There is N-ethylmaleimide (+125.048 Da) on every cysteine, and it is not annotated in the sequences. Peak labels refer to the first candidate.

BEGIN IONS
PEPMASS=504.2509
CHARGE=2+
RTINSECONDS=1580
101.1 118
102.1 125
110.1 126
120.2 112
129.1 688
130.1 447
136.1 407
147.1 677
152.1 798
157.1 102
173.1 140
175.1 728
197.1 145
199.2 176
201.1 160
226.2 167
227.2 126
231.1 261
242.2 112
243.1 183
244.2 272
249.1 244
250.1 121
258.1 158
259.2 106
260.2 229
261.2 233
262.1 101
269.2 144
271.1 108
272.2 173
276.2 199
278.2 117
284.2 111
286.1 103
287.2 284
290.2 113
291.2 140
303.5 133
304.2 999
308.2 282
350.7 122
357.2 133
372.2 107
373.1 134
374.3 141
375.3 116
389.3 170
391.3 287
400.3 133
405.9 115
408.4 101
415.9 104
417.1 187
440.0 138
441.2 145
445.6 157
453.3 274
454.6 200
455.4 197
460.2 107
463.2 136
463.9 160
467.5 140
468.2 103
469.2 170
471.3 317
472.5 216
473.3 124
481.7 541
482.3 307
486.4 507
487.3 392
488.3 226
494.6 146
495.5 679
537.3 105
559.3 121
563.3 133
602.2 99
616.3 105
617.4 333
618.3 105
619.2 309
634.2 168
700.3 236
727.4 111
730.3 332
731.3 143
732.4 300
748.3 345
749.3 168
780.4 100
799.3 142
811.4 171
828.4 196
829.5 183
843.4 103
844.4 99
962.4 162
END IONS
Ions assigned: 147.1 [y1 +K], 260.2 [y2 +L], 374.3 [y3 +N], 537.3 [y4 +Y], 700.3 [y5 +Y], 828.4 [y6 +Q], 308.2 [b2 +[Acetyl]-HQ], 471.3 [b3 +Y], 634.2 [b4 +Y], 748.3 [b5 +N], 129.1 [y1-H2O], 242.2 [y2-H2O], 290.2 [b2-H2O], 291.2 [b2-NH3], 453.3 [b3-H2O], 616.3 [b4-H2O], 730.3 [b5-H2O], 843.4 [b6-H2O], 152.1 [a1], 495.5 [parent-H2O++], 110.1 [imm(H)], 136.1 [imm(Y)], 749.3 [b5 isotope]
Candidate sequences:
1. [Acetyl]-HQYYNLK [0.85]
Modified residues: acetylation on the N-terminus; Elemental formula: C47H66N12O13; Theoretical neutral mass: 1006.4872 Da; Bond coverage: 6 of 6; Neutral mass: 1006.487 Da

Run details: The study covers Homo sapiens and Mus musculus. The sample: extract: in-gel tryptic digest. The protease used was trypsin. Instrument: Orbitrap Fusion Lumos, HCD. Low-resolution MS/MS; allow 0.5 m/z on fragment masses.